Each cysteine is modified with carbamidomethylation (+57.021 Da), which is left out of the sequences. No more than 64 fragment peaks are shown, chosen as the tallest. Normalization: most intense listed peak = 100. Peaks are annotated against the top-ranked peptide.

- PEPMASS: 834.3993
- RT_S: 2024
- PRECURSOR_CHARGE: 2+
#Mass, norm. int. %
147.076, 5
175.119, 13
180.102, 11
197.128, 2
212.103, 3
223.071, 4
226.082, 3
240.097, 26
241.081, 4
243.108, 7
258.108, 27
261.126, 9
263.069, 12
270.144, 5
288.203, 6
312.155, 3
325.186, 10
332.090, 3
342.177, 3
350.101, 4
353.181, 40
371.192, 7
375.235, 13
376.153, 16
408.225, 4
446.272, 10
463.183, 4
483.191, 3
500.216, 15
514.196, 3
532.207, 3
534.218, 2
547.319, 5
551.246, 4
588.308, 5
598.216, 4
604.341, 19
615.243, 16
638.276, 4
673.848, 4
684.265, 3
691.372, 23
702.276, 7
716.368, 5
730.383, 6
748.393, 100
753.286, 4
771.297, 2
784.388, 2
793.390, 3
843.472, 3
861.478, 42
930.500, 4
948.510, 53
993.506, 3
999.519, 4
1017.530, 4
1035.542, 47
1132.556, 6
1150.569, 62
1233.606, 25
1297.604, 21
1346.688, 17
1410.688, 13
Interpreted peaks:
| m/z | ion |
|---|---|
| 175.119 | y(1) |
| 240.097 | b(2)-H2O |
| 241.081 | b(2)-NH3 |
| 258.108 | b(2) |
| 261.126 | internal LM[+15.9949] |
| 263.069 | internal M[+15.9949]N[+0.9840] |
| 288.203 | y(2) |
| 332.090 | internal M[+15.9949]N[+0.9840]S-H2O |
| 350.101 | internal M[+15.9949]N[+0.9840]S |
| 353.181 | b(3)-H2O |
| 371.192 | b(3) |
| 375.235 | y(3) |
| 376.153 | internal LM[+15.9949]N[+0.9840] |
| 446.272 | y(4) |
| 463.183 | internal LM[+15.9949]N[+0.9840]S |
| 500.216 | b(4)-H2O |
| 547.319 | y(5) |
| 604.341 | y(6) |
| 615.243 | b(5)-H2O |
| 691.372 | y(7) |
| 702.276 | b(6)-H2O |
| 730.383 | y(8)-H2O |
| 748.393 | y(8) |
| 843.472 | y(9)-H2O |
| 861.478 | y(9) |
| 930.500 | y(10)-H2O |
| 948.510 | y(10) |
| 1017.530 | y(11)-H2O |
| 1035.542 | y(11) |
| 1132.556 | y(12)-H2O |
| 1150.569 | y(12) |
| 1233.606 | y(13)-CH4SO |
| 1297.604 | y(13) |
| 1346.688 | y(14)-CH4SO |
| 1410.688 | y(14) |
Potential peptides: {"EQLM[+15.9949]N[+0.9840]SSLGSGTASLR": "99%"}
Modifications: oxidation on M4 and deamidation on N5; Chemical formula: C66H114N20O28S; Calculated mass: 1666.7832 Da; Precursor mass error: +0.5 ppm; Explained intensity: 85%; Bond coverage: 14 of 15; Protein match: Disks large homolog 4 (Dlg4, Q62108); Organism: Mus musculus

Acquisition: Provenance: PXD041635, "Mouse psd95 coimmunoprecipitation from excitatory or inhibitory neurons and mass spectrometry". Sample origin: Mus musculus. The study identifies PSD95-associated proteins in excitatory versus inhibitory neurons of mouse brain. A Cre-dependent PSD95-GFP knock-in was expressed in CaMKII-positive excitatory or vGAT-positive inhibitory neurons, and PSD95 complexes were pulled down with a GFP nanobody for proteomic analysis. Sample conditions: genotype: PSD95-GFP knock-in, Cre in CaMKII excitatory neurons; neuron type: excitatory; extract: GFP nanobody pull-down of PSD95 complexes. The proteins were cleaved with trypsin. Acquisition details: instrument LTQ, fragmentation HCD.